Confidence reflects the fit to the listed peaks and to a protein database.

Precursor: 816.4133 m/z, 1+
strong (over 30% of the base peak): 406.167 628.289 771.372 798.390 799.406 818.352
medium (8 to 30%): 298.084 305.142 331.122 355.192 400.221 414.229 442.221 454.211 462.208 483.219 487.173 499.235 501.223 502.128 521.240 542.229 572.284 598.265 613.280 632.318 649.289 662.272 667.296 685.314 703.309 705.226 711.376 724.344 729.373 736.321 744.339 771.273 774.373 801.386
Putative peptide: SPLGSGEGL - good
Formula: C34H57N9O14
Precursor mass error: +4.3 ppm
Bonds covered: 7 of 8
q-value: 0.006
Protein: Ribonucleoprotein PTB-binding 1 (RAVER1, Q8IY67)
Marked peaks:
y_5 462.208
y_7 632.318
y_8 729.373
b_4 355.192
b_5 442.221
b_6 499.235
b_7 628.289
b_8 685.314
y_6-H2O 501.223
y_8-H2O 711.376
b_8-H2O 667.296
a_5 414.229
parent-H2O 798.390
internal GSGE 331.122

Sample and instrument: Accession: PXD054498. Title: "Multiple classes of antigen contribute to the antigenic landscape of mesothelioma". Taxon: Homo sapiens. Pleural effusion cells lysed; HLA class I complexes immunoprecipitated with W6/32 on Protein A resin, eluted with 10% acetic acid, filtered through a 5 kDa cutoff; Evosep One Whisper 20 SPD, timsTOF Pro 2 DDA with iRT peptides. Recorded for this sample: material: pleural effusion cells; clinical group: epithelioid malignant pleural mesothelioma; extract: HLA class I peptides (W6/32 immunoprecipitation). No protease step here; the peptides were measured undigested. The mass spectrometer was Bruker Daltonics timsTOF series.